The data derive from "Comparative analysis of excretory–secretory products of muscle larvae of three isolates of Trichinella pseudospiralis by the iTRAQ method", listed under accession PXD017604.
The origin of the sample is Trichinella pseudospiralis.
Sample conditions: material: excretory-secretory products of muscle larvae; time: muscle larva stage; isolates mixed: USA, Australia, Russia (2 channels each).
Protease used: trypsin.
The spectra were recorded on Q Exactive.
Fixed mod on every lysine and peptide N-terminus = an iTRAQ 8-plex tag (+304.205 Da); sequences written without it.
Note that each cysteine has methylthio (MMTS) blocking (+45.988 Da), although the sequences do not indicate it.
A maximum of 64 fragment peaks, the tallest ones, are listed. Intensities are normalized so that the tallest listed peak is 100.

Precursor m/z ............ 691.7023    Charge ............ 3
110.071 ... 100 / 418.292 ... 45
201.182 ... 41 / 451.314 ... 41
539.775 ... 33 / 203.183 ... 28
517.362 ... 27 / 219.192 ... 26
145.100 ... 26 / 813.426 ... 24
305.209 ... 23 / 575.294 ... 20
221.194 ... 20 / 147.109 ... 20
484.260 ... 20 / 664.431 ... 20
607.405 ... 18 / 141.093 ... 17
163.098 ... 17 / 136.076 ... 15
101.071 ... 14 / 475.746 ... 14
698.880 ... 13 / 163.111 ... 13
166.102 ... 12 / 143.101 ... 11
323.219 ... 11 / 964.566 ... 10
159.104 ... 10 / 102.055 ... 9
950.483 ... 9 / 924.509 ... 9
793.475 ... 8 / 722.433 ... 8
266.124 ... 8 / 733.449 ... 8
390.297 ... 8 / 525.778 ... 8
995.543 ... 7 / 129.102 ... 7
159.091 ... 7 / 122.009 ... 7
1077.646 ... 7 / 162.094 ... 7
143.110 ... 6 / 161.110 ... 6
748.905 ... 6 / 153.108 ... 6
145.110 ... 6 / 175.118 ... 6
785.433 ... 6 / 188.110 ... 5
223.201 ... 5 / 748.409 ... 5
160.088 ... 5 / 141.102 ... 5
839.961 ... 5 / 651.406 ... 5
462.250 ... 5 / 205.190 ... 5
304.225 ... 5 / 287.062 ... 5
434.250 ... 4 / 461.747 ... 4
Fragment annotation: Q immonium = 101.071 | H immonium = 110.071 | int HQ = 266.124 | int CH = 287.062 | whole tag = 305.209 | a1 = 390.297 | b1 = 418.292 | y1 = 451.314 | b5^2 = 475.746 | b2 = 517.362 | b6^2 = 539.775 | b7^2 = 575.294 | y3 = 607.405 | b3 = 664.431 | y4 = 722.433 | a4 = 785.433 | y5 = 793.475 | b4 = 813.426 | y6 = 924.509 | b5 = 950.483 | y7 = 995.543
Top hit: IVFCHQAMADGVK
How sure: 99%
Mods: only the fixed ones; Calculated monoisotopic mass: 2072.0831 Da; Precursor error: +1.0 ppm; Backbone bonds with an ion: 11 of 12; Source protein: Papilin (mig-6, A0A0V1E6Y2); Order not shown by the fragments: G11-V12